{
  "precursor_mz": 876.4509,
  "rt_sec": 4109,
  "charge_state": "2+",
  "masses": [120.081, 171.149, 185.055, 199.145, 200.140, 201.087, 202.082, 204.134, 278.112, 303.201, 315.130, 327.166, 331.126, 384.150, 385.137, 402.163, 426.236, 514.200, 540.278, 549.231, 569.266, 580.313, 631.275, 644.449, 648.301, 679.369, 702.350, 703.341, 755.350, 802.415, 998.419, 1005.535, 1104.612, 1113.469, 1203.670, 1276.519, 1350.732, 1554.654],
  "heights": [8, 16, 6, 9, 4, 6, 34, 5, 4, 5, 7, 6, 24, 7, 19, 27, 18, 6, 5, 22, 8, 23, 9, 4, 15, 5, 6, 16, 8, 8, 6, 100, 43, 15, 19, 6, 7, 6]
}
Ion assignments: [(204.134, "y2 +GK"), (303.201, "y3 +V"), (580.313, "y5 +NY"), (679.369, "y6 +V"), (1005.535, "y9 +PTQ"), (1104.612, "y10 +V"), (1203.670, "y11 +V"), (1350.732, "y12 +F"), (202.082, "b2 +SN"), (331.126, "b3 +E"), (402.163, "b4 +A"), (549.231, "b5 +F"), (648.301, "b6 +V"), (185.055, "b2-NH3"), (384.150, "b4-H2O"), (385.137, "b4-NH3"), (631.275, "b6-NH3"), (171.149, "internal VV-CO"), (199.145, "internal VV"), (201.087, "internal EA"), (278.112, "internal NY"), (315.130, "internal NEA"), (327.166, "internal PTQ"), (426.236, "internal VPTQ"), (540.278, "internal PTQVN"), (703.341, "internal PTQVNY"), (120.081, "imm F")]
Best hit: SNEAFVVPTQVNYVGK
Posterior probability: 0.99
PTMs: none; Calculated monoisotopic mass: 1750.8890 Da; Precursor error: -1.0 ppm; Intensity explained: 86%; Protein: Peptidase M16C associated domain-containing protein (A0A3Q7ESN3); Taxon: Solanum lycopersicum; Observed mass: 1750.887 Da

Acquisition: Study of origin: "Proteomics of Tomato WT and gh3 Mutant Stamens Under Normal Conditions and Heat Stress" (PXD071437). Source organism: Solanum lycopersicum. Sample conditions: strain: Micro-Tom; material: stamens from 10 mm floral buds. The proteins were cleaved with trypsin. Instrument = Q Exactive.